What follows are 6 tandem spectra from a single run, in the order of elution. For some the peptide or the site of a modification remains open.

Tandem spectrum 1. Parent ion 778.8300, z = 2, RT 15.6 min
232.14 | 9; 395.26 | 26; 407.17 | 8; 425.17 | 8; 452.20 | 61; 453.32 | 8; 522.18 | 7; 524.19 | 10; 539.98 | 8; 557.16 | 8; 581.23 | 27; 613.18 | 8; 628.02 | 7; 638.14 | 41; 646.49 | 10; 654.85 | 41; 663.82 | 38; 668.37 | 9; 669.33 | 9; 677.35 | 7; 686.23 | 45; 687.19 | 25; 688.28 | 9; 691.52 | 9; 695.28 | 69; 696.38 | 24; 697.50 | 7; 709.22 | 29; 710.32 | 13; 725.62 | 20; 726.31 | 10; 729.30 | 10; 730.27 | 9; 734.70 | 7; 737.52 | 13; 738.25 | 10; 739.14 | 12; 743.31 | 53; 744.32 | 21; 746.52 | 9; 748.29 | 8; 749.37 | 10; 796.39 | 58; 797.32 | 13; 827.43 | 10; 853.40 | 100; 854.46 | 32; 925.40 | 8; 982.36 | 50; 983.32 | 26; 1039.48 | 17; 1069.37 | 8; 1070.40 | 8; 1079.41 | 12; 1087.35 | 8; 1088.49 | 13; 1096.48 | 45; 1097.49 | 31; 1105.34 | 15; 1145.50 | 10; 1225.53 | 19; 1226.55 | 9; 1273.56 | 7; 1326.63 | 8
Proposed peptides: no confident match

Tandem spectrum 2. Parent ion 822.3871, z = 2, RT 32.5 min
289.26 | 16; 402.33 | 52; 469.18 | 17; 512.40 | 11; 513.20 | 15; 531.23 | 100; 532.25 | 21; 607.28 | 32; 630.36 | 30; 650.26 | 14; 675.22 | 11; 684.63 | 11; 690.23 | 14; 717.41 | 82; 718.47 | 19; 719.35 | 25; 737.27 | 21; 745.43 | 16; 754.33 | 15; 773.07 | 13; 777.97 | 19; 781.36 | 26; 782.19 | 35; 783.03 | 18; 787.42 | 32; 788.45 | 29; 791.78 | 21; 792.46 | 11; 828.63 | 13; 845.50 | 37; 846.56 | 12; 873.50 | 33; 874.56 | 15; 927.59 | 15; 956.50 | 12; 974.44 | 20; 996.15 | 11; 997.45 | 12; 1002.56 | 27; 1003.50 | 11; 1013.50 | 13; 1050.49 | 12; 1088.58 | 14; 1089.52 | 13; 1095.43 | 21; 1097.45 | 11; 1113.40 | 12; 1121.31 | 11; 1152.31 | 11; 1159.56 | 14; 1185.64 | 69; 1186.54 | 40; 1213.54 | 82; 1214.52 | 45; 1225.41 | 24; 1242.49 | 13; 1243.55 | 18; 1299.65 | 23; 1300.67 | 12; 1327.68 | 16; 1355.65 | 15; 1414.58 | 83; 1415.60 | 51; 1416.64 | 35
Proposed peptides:
1. TQS(fo)NPNEQSVELNR | 0.85
2. other | 0.15
Modifications: formylation on S3 | Precursor error: +3.0 ppm | Protein: Photosystem II reaction center protein L (psbL, P60129) | Stretches of unproven order: T1-Q2, N13-R14
Peak labels:
289.26 | 16 "y2"; 402.33 | 52 "y3"; 469.18 | 17 "unassigned"; 512.40 | 11 "unassigned"; 513.20 | 15 "unassigned"; 531.23 | 100 "y4"; 532.25 | 21 "y4+i"; 607.28 | 32 "unassigned"; 630.36 | 30 "y5"; 650.26 | 14 "y11(2+)"; 675.22 | 11 "unassigned"; 684.63 | 11 "unassigned"; 690.23 | 14 "unassigned"; 717.41 | 82 "y6"; 718.47 | 19 "y6+i"; 719.35 | 25 "unassigned"; 737.27 | 21 "unassigned"; 745.43 | 16 "unassigned"; 754.33 | 15 "unassigned"; 773.07 | 13 "unassigned"; 777.97 | 19 "unassigned"; 781.36 | 26 "b7-H2O"; 782.19 | 35 "unassigned"; 783.03 | 18 "unassigned"; 787.42 | 32 "unassigned"; 788.45 | 29 "unassigned"; 791.78 | 21 "unassigned"; 792.46 | 11 "unassigned"; 828.63 | 13 "unassigned"; 845.50 | 37 "y7"; 846.56 | 12 "y7+i"; 873.50 | 33 "unassigned"; 874.56 | 15 "unassigned"; 927.59 | 15 "unassigned"; 956.50 | 12 "y8-H2O"; 974.44 | 20 "y8"; 996.15 | 11 "unassigned"; 997.45 | 12 "b9-NH3"; 1002.56 | 27 "unassigned"; 1003.50 | 11 "unassigned"; 1013.50 | 13 "unassigned"; 1050.49 | 12 "unassigned"; 1088.58 | 14 "y9"; 1089.52 | 13 "unassigned"; 1095.43 | 21 "b10-H2O"; 1097.45 | 11 "unassigned"; 1113.40 | 12 "b10"; 1121.31 | 11 "unassigned"; 1152.31 | 11 "unassigned"; 1159.56 | 14 "unassigned"; 1185.64 | 69 "y10"; 1186.54 | 40 "y10+i"; 1213.54 | 82 "unassigned"; 1214.52 | 45 "unassigned"; 1225.41 | 24 "unassigned"; 1242.49 | 13 "b11"; 1243.55 | 18 "unassigned"; 1299.65 | 23 "y11"; 1300.67 | 12 "y11+i"; 1327.68 | 16 "a12"; 1355.65 | 15 "b12"; 1414.58 | 83 "y12"; 1415.60 | 51 "y12+i"; 1416.64 | 35 "unassigned"

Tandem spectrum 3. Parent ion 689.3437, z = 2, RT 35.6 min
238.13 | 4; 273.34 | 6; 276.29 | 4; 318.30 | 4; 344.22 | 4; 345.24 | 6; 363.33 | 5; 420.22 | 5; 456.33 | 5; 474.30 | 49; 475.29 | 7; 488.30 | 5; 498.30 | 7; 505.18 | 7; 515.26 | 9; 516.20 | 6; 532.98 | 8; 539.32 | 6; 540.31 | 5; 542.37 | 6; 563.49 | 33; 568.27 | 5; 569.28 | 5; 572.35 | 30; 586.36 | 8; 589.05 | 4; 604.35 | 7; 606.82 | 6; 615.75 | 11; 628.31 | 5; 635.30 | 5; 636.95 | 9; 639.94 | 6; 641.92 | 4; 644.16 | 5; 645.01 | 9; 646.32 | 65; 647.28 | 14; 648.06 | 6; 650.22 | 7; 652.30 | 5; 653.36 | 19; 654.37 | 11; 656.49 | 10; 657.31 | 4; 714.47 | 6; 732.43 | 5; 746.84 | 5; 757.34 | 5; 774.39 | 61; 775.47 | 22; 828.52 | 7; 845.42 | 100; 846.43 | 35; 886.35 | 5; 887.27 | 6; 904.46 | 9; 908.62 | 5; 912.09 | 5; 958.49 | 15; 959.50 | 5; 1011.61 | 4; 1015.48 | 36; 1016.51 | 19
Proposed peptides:
1. FSQGLAQD(cam)PTTR | 0.90
Modifications: carbamidomethylation on D8 | Precursor error: +3.2 ppm | Stretches of unproven order: P9-T10, T11-R12
Peak labels:
238.13 | 4 "unassigned"; 273.34 | 6 "unassigned"; 276.29 | 4 "y2"; 318.30 | 4 "unassigned"; 344.22 | 4 "unassigned"; 345.24 | 6 "b3-H2O"; 363.33 | 5 "unassigned"; 420.22 | 5 "b4"; 456.33 | 5 "y4-H2O"; 474.30 | 49 "y4"; 475.29 | 7 "y4+i"; 488.30 | 5 "unassigned"; 498.30 | 7 "unassigned"; 505.18 | 7 "unassigned"; 515.26 | 9 "b5-H2O"; 516.20 | 6 "unassigned"; 532.98 | 8 "unassigned"; 539.32 | 6 "unassigned"; 540.31 | 5 "unassigned"; 542.37 | 6 "unassigned"; 563.49 | 33 "y10-H2O(2+)"; 568.27 | 5 "unassigned"; 569.28 | 5 "unassigned"; 572.35 | 30 "y10(2+)"; 586.36 | 8 "b6-H2O"; 589.05 | 4 "unassigned"; 604.35 | 7 "b6"; 606.82 | 6 "unassigned"; 615.75 | 11 "y11(2+)"; 628.31 | 5 "y5-H2O"; 635.30 | 5 "unassigned"; 636.95 | 9 "unassigned"; 639.94 | 6 "unassigned"; 641.92 | 4 "unassigned"; 644.16 | 5 "unassigned"; 645.01 | 9 "unassigned"; 646.32 | 65 "y5"; 647.28 | 14 "y5+i"; 648.06 | 6 "unassigned"; 650.22 | 7 "unassigned"; 652.30 | 5 "unassigned"; 653.36 | 19 "unassigned"; 654.37 | 11 "unassigned"; 656.49 | 10 "unassigned"; 657.31 | 4 "unassigned"; 714.47 | 6 "unassigned"; 732.43 | 5 "b7"; 746.84 | 5 "unassigned"; 757.34 | 5 "y6-NH3"; 774.39 | 61 "y6"; 775.47 | 22 "y6+i"; 828.52 | 7 "unassigned"; 845.42 | 100 "y7"; 846.43 | 35 "y7+i"; 886.35 | 5 "b8-H2O"; 887.27 | 6 "unassigned"; 904.46 | 9 "b8"; 908.62 | 5 "unassigned"; 912.09 | 5 "unassigned"; 958.49 | 15 "y8"; 959.50 | 5 "y8+i"; 1011.61 | 4 "unassigned"; 1015.48 | 36 "y9"; 1016.51 | 19 "y9+i"

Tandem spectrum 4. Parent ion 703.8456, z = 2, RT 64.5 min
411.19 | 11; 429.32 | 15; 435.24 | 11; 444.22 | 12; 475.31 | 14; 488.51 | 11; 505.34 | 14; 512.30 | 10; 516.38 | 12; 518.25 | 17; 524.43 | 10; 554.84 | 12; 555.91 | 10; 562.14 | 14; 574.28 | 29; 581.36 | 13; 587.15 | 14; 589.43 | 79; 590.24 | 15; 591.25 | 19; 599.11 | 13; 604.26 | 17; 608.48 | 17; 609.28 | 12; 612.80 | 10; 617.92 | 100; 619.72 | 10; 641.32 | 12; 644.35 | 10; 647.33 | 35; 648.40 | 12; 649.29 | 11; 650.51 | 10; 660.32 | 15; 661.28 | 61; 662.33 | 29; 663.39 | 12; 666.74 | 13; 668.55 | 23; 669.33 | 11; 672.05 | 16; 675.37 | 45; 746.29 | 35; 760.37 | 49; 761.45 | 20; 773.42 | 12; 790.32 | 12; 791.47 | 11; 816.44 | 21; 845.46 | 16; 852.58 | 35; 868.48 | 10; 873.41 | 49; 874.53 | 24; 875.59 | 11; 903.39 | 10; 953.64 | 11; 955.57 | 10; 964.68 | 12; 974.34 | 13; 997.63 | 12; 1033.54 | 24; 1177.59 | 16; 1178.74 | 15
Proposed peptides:
1. GDPTYLVVEND(cam)K | 0.70
2. other | 0.30
Peak labels:
411.19 | 11 "unassigned"; 429.32 | 15 "unassigned"; 435.24 | 11 "unassigned"; 444.22 | 12 "unassigned"; 475.31 | 14 "unassigned"; 488.51 | 11 "unassigned"; 505.34 | 14 "unassigned"; 512.30 | 10 "unassigned"; 516.38 | 12 "unassigned"; 518.25 | 17 "unassigned"; 524.43 | 10 "unassigned"; 554.84 | 12 "unassigned"; 555.91 | 10 "unassigned"; 562.14 | 14 "y4"; 574.28 | 29 "unassigned"; 581.36 | 13 "unassigned"; 587.15 | 14 "unassigned"; 589.43 | 79 "unassigned"; 590.24 | 15 "unassigned"; 591.25 | 19 "unassigned"; 599.11 | 13 "unassigned"; 604.26 | 17 "unassigned"; 608.48 | 17 "unassigned"; 609.28 | 12 "unassigned"; 612.80 | 10 "unassigned"; 617.92 | 100 "y10(2+)"; 619.72 | 10 "unassigned"; 641.32 | 12 "unassigned"; 644.35 | 10 "unassigned"; 647.33 | 35 "b6"; 648.40 | 12 "b6+i"; 649.29 | 11 "unassigned"; 650.51 | 10 "unassigned"; 660.32 | 15 "unassigned"; 661.28 | 61 "y5"; 662.33 | 29 "y5+i"; 663.39 | 12 "unassigned"; 666.74 | 13 "unassigned"; 668.55 | 23 "unassigned"; 669.33 | 11 "unassigned"; 672.05 | 16 "unassigned"; 675.37 | 45 "y11(2+)"; 746.29 | 35 "b7"; 760.37 | 49 "y6"; 761.45 | 20 "y6+i"; 773.42 | 12 "unassigned"; 790.32 | 12 "unassigned"; 791.47 | 11 "unassigned"; 816.44 | 21 "unassigned"; 845.46 | 16 "b8"; 852.58 | 35 "unassigned"; 868.48 | 10 "unassigned"; 873.41 | 49 "y7"; 874.53 | 24 "y7+i"; 875.59 | 11 "unassigned"; 903.39 | 10 "unassigned"; 953.64 | 11 "unassigned"; 955.57 | 10 "unassigned"; 964.68 | 12 "unassigned"; 974.34 | 13 "unassigned"; 997.63 | 12 "unassigned"; 1033.54 | 24 "unassigned"; 1177.59 | 16 "unassigned"; 1178.74 | 15 "unassigned"

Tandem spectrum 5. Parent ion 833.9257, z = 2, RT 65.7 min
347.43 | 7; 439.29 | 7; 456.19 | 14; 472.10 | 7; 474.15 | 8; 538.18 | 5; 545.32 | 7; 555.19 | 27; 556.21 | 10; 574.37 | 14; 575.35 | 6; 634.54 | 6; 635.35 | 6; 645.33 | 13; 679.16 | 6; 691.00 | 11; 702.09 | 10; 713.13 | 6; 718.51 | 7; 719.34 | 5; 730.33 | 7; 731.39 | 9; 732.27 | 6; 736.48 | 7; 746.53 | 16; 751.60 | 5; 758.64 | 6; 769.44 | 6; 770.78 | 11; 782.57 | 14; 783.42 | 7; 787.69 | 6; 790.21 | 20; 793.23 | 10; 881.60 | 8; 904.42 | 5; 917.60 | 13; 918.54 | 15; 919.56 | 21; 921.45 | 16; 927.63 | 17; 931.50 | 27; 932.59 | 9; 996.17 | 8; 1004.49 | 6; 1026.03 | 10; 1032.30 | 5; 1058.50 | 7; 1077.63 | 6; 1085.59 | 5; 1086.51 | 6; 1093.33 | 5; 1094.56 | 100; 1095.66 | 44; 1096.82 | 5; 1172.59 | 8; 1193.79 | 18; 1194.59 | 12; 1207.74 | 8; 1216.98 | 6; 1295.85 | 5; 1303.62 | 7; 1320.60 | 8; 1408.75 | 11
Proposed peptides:
1. (cam)-SNNTVYNATAGGIISK | 0.60
2. other | 0.40
Peak labels:
347.43 | 7 "unassigned"; 439.29 | 7 "unassigned"; 456.19 | 14 "b4-H2O"; 472.10 | 7 "unassigned"; 474.15 | 8 "b4"; 538.18 | 5 "unassigned"; 545.32 | 7 "a5"; 555.19 | 27 "b5-H2O"; 556.21 | 10 "unassigned"; 574.37 | 14 "y6"; 575.35 | 6 "y6+i"; 634.54 | 6 "unassigned"; 635.35 | 6 "unassigned"; 645.33 | 13 "y7"; 679.16 | 6 "unassigned"; 691.00 | 11 "unassigned"; 702.09 | 10 "unassigned"; 713.13 | 6 "unassigned"; 718.51 | 7 "unassigned"; 719.34 | 5 "unassigned"; 730.33 | 7 "unassigned"; 731.39 | 9 "unassigned"; 732.27 | 6 "unassigned"; 736.48 | 7 "b6"; 746.53 | 16 "y8"; 751.60 | 5 "unassigned"; 758.64 | 6 "unassigned"; 769.44 | 6 "unassigned"; 770.78 | 11 "unassigned"; 782.57 | 14 "unassigned"; 783.42 | 7 "unassigned"; 787.69 | 6 "unassigned"; 790.21 | 20 "unassigned"; 793.23 | 10 "unassigned"; 881.60 | 8 "unassigned"; 904.42 | 5 "b8-NH3"; 917.60 | 13 "unassigned"; 918.54 | 15 "unassigned"; 919.56 | 21 "unassigned"; 921.45 | 16 "b8"; 927.63 | 17 "unassigned"; 931.50 | 27 "y10"; 932.59 | 9 "y10+i"; 996.17 | 8 "unassigned"; 1004.49 | 6 "b9-H2O"; 1026.03 | 10 "unassigned"; 1032.30 | 5 "unassigned"; 1058.50 | 7 "unassigned"; 1077.63 | 6 "y11-NH3"; 1085.59 | 5 "unassigned"; 1086.51 | 6 "unassigned"; 1093.33 | 5 "unassigned"; 1094.56 | 100 "y11"; 1095.66 | 44 "y11+i"; 1096.82 | 5 "unassigned"; 1172.59 | 8 "unassigned"; 1193.79 | 18 "y12"; 1194.59 | 12 "y12+i"; 1207.74 | 8 "unassigned"; 1216.98 | 6 "unassigned"; 1295.85 | 5 "unassigned"; 1303.62 | 7 "b13-NH3"; 1320.60 | 8 "b13"; 1408.75 | 11 "y14"

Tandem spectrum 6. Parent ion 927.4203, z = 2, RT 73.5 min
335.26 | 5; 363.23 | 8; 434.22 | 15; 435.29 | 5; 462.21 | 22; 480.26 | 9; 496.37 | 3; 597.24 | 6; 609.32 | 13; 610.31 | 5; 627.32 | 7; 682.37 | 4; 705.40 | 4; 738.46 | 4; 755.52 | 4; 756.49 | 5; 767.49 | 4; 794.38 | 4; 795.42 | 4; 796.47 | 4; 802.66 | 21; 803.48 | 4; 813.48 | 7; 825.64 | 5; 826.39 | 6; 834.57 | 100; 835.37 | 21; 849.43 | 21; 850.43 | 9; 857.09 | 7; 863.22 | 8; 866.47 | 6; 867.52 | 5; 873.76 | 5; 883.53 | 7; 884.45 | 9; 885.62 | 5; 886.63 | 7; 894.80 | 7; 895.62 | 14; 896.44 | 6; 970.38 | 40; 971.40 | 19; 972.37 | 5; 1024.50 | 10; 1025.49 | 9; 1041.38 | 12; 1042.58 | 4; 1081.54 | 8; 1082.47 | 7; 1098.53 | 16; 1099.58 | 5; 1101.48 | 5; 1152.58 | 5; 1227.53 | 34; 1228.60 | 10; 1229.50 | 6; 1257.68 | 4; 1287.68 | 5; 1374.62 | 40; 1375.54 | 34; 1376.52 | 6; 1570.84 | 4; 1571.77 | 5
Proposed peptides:
1. EGPPVFEQPEM(ox)TYE(cam)K | 0.70
2. other | 0.30
Peak labels:
335.26 | 5 "unassigned"; 363.23 | 8 "b4-H2O"; 434.22 | 15 "unassigned"; 435.29 | 5 "unassigned"; 462.21 | 22 "b5-H2O"; 480.26 | 9 "b5"; 496.37 | 3 "y3"; 597.24 | 6 "y4"; 609.32 | 13 "b6-H2O"; 610.31 | 5 "unassigned"; 627.32 | 7 "b6"; 682.37 | 4 "unassigned"; 705.40 | 4 "unassigned"; 738.46 | 4 "b7-H2O"; 755.52 | 4 "unassigned"; 756.49 | 5 "b7"; 767.49 | 4 "unassigned"; 794.38 | 4 "unassigned"; 795.42 | 4 "unassigned"; 796.47 | 4 "unassigned"; 802.66 | 21 "unassigned"; 803.48 | 4 "unassigned"; 813.48 | 7 "unassigned"; 825.64 | 5 "unassigned"; 826.39 | 6 "unassigned"; 834.57 | 100 "y13(2+)"; 835.37 | 21 "unassigned"; 849.43 | 21 "unassigned"; 850.43 | 9 "unassigned"; 857.09 | 7 "unassigned"; 863.22 | 8 "unassigned"; 866.47 | 6 "b8-H2O"; 867.52 | 5 "unassigned"; 873.76 | 5 "unassigned"; 883.53 | 7 "unassigned"; 884.45 | 9 "b8"; 885.62 | 5 "b8+i"; 886.63 | 7 "unassigned"; 894.80 | 7 "unassigned"; 895.62 | 14 "unassigned"; 896.44 | 6 "unassigned"; 970.38 | 40 "y7"; 971.40 | 19 "y7+i"; 972.37 | 5 "unassigned"; 1024.50 | 10 "unassigned"; 1025.49 | 9 "unassigned"; 1041.38 | 12 "unassigned"; 1042.58 | 4 "unassigned"; 1081.54 | 8 "y8-NH3"; 1082.47 | 7 "unassigned"; 1098.53 | 16 "y8"; 1099.58 | 5 "y8+i"; 1101.48 | 5 "unassigned"; 1152.58 | 5 "unassigned"; 1227.53 | 34 "y9"; 1228.60 | 10 "y9+i"; 1229.50 | 6 "unassigned"; 1257.68 | 4 "b11"; 1287.68 | 5 "unassigned"; 1374.62 | 40 "y10"; 1375.54 | 34 "y10+i"; 1376.52 | 6 "unassigned"; 1570.84 | 4 "y12"; 1571.77 | 5 "unassigned"

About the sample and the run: The sample originates from Arabidopsis thaliana. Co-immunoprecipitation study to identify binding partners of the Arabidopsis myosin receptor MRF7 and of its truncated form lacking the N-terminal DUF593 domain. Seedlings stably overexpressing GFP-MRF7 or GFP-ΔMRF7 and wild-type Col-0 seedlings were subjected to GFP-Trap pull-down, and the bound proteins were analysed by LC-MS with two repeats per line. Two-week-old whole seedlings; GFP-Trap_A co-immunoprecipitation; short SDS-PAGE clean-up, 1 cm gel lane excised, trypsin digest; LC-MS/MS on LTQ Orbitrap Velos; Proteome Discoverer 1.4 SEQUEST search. Experimental condition: strain: Col-0; material: whole seedlings; genotype: wild type; treatment: GFP-Trap pull-down; time: 2 weeks; medium: half-strength MS agar; extract: GFP-Trap co-immunoprecipitate, in-gel trypsin digest. Digestion enzyme: trypsin. Acquisition: CID on LTQ Orbitrap Velos. Fragments were measured at unit resolution, so match them within 0.5 m/z.